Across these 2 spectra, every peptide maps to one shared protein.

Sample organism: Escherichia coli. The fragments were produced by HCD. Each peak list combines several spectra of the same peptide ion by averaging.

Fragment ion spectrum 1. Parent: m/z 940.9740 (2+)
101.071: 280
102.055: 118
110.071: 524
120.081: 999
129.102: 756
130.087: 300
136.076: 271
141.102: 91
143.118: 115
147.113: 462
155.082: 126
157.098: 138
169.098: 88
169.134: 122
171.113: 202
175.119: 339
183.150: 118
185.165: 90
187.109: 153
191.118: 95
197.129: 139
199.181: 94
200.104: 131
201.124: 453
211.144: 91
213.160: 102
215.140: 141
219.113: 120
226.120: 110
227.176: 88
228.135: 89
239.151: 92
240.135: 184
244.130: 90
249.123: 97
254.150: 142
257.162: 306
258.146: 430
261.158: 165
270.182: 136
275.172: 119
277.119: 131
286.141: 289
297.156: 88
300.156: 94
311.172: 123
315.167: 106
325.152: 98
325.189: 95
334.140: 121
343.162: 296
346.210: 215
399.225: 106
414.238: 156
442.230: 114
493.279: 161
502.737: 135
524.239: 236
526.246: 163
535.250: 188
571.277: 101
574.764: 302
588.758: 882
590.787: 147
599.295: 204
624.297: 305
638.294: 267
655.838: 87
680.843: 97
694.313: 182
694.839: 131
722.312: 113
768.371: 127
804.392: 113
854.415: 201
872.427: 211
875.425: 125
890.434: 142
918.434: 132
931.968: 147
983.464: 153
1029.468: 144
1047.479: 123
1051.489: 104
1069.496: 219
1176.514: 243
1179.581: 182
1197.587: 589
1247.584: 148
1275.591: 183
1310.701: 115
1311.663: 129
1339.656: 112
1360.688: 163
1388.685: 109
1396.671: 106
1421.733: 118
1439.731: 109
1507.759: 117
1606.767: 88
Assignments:
147.113 → y1
275.172 → y2
346.210 → y3
493.279 → y4
1439.731 → y12
286.141 → b3
343.162 → b4
442.230 → b5
722.312 → b7
918.434 → b9
1047.479 → b10
1176.514 → b11
1275.591 → b12
1388.685 → b13
1606.767 → b15
129.102 → y1-H2O
130.087 → y1-NH3
257.162 → y2-H2O
325.152 → b4-H2O
1029.468 → b10-H2O
258.146 → a3
315.167 → a4
414.238 → a5
694.313 → a7
890.434 → a9
1247.584 → a12
1360.688 → a13
931.968 → prec-H2O 2+
270.182 → int. LGV
101.071 → imm(Q)
102.055 → imm(E)
120.081 → imm(F)
First choice: GDLGVEIPVEEVIFAQK and a potassium ion in place of a proton (+37.956 Da), position not fixed by the fragments - 0.99

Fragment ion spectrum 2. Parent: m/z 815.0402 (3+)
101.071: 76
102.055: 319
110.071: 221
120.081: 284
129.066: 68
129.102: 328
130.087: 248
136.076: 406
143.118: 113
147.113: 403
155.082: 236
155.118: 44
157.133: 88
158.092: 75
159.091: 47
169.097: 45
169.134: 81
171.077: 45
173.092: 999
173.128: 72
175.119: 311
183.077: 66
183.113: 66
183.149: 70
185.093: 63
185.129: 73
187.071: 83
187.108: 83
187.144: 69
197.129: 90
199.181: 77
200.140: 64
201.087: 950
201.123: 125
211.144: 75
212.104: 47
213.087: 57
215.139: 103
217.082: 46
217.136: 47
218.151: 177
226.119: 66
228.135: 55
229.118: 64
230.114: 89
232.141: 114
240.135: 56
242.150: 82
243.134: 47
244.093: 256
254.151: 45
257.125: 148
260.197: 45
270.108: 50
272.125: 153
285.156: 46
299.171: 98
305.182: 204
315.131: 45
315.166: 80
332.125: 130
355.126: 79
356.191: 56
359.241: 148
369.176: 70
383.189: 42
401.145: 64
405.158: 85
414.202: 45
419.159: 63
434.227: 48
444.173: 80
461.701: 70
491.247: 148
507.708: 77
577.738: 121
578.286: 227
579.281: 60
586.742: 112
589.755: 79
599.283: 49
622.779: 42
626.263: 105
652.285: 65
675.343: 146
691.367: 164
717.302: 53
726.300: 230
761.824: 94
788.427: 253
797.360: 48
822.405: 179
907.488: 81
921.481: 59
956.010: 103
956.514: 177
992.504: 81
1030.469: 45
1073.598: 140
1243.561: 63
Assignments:
147.113 → y1
218.151 → y2
305.182 → y3
434.227 → y4
491.247 → y5
691.367 → y7
822.405 → y8
921.481 → y9
992.504 → y10
652.285 → y13 2+
201.087 → b2
272.125 → b3
444.173 → b5
129.102 → y1-H2O
130.087 → y1-NH3
200.140 → y2-H2O
201.123 → y2-NH3
183.077 → b2-H2O
173.092 → a2
244.093 → int. AGD
257.125 → int. ANA
285.156 → int. VAN
299.171 → int. NAI
356.191 → int. VANA
102.055 → imm(E)
First choice: AEAGDVANAILDGTDAVMLSGESAK with a potassium ion in place of a proton (+37.956 Da); the site is not settled - 0.99

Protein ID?
Pyruvate kinase I (pykF, P0AD61).

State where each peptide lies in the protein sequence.
GDLGVEIPVEEVIFAQK (245-261), AEAGDVANAILDGTDAVMLSGESAK (293-317).

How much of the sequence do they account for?
Residues covered: 42; residues in the protein: 470; coverage: 9%.